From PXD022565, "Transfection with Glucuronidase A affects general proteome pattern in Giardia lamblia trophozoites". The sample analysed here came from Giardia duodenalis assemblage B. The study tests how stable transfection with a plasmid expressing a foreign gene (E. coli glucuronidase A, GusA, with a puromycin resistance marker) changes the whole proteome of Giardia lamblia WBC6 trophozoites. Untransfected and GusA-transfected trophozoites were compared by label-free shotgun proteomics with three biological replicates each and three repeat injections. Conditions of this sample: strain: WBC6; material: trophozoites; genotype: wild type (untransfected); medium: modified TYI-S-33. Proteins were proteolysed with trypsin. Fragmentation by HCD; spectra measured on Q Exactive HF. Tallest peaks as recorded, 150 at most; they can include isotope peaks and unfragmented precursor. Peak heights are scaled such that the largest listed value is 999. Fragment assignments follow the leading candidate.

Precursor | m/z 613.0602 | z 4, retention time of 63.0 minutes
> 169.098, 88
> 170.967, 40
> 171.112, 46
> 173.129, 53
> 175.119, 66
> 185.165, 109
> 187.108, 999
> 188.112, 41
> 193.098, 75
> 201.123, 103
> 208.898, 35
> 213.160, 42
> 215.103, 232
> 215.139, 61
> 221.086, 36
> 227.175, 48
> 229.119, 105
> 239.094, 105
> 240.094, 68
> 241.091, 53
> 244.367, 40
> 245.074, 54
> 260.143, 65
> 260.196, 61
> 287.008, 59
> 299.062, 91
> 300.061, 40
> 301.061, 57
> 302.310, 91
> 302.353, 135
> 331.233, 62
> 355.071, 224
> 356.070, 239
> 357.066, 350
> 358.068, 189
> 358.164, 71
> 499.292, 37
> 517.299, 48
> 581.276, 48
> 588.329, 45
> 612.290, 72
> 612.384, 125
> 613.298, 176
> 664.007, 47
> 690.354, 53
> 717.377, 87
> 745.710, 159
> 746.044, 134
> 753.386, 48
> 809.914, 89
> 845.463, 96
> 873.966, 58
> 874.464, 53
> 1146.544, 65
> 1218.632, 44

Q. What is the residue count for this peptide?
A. 22 residues.

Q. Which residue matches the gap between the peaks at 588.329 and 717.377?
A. Gap of 129.048 observed, consistent with residue mass 129.043 for glutamate (E).

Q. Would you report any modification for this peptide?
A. No, none.

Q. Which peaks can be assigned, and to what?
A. 187.108 = a2; 215.103 = b2; 745.710 = y20^3; 746.044 = y20^3 isotope; 185.165 = internal VL-28; 229.119 = internal LD; 201.123 = internal LS; 845.463 = y8; 809.914 = y15^2; 717.377 = y7; 260.143 = internal MK; 331.233 = y3; 260.196 = y2; 873.966 = y16^2; 245.074 = internal DE; 173.129 = internal LS-28; 874.464 = y16^2 isotope; 517.299 = y5; 753.386 = y14^2; 588.329 = y6; 1218.632 = y11; 213.160 = internal VL; 188.112 = a2 isotope; 499.292 = y5-18

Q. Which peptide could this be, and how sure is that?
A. DVLDEMKLSEAELMKEAADALK, very high

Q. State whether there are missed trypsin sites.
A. 2 (after K7 and K15).

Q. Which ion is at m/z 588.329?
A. The peak at m/z 588.329 is y6: the last 6 residues (AADALK), charge 1+.

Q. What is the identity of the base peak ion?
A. m/z 187.108 is labelled a2, which refers to the first 2 residues (DV), charge 1+, minus CO.